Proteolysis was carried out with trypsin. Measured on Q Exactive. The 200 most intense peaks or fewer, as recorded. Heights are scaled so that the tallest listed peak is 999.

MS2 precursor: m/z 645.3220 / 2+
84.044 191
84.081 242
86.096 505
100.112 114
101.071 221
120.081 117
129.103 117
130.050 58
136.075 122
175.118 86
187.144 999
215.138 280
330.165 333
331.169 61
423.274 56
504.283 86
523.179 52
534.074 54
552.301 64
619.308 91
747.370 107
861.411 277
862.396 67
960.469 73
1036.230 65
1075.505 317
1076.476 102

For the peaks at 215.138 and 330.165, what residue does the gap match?
Difference 115.027, in line with aspartate (D) (residue mass 115.027).

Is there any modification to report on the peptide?
No.

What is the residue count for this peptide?
11 amino acid residues.

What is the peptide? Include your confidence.
TLDVNQDSELR [99%]

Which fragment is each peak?
immonium E-18 = 84.044, immonium L/I = 86.096, immonium Q = 101.071, y1 = 175.118, a2 = 187.144, b2 = 215.138, b3 = 330.165, b3+i = 331.169, y4 = 504.283, y5 = 619.308, y6 = 747.370, y7 = 861.411, y8 = 960.469, y9 = 1075.505

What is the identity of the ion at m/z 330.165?
The signal at m/z 330.165 corresponds to b3, namely the first 3 residues (TLD), charge 1+.

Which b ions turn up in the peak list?
b2 and b3.

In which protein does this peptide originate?
Protein S100-A13 (S100a13, P97352), residues 62 to 72.